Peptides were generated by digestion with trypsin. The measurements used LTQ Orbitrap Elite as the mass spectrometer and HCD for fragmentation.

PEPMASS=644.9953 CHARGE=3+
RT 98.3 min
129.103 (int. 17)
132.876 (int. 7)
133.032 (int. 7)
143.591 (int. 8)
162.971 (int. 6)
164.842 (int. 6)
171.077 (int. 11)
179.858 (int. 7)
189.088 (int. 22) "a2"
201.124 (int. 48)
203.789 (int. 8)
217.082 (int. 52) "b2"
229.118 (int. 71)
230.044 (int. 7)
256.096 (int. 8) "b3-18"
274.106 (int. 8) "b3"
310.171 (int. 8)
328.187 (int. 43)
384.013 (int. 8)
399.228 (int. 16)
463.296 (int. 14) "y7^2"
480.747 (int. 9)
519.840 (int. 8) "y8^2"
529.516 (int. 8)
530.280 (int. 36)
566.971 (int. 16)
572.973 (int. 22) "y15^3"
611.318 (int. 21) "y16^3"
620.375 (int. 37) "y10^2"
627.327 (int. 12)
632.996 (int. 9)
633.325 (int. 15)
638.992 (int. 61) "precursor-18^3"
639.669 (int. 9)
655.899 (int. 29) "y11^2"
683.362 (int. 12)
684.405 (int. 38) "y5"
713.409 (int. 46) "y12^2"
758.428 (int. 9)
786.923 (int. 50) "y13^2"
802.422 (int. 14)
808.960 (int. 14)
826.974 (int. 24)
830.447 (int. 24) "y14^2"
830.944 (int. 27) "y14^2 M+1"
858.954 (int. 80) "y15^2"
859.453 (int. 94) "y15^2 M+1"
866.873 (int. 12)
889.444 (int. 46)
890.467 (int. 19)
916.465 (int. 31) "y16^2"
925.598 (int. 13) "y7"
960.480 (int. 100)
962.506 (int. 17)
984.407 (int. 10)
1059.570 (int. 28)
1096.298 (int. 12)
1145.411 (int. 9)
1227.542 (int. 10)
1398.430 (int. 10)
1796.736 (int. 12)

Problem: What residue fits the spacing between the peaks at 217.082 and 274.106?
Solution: For a gap of 57.024, the match is glycine (G), with residue mass 57.021.

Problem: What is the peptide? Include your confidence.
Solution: TDGSM(ox)DASNILKPK(succ)LAR [0.98]